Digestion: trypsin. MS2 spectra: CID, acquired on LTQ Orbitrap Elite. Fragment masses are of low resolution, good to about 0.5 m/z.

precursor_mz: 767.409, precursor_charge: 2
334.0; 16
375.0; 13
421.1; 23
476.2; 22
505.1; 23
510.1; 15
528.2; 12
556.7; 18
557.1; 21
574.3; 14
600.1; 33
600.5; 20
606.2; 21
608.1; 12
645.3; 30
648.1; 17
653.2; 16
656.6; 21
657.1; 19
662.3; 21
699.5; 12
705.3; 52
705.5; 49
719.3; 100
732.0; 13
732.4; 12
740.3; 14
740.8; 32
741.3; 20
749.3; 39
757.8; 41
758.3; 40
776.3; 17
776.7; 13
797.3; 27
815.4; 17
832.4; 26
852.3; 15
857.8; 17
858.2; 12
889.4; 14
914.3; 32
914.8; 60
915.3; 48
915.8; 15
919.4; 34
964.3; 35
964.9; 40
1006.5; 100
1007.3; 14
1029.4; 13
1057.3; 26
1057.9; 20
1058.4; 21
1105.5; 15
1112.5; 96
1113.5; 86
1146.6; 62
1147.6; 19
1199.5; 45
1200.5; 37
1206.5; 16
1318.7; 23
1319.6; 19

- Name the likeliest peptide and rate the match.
  IDVTVSSLGDATSLR, firm, 99%

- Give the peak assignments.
  375.0 y3 | 476.2 y4 | 510.1 b5-H2O | 528.2 b5 | 645.3 y6-NH3 | 653.2 y13(2+) | 662.3 y6 | 719.3 y7 | 758.3 p-H2O(2+) | 797.3 b8-H2O | 815.4 b8 | 832.4 y8 | 919.4 y9 | 1006.5 y10 | 1007.3 y10 M+1 | 1105.5 y11 | 1206.5 y12

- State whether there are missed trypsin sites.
  None.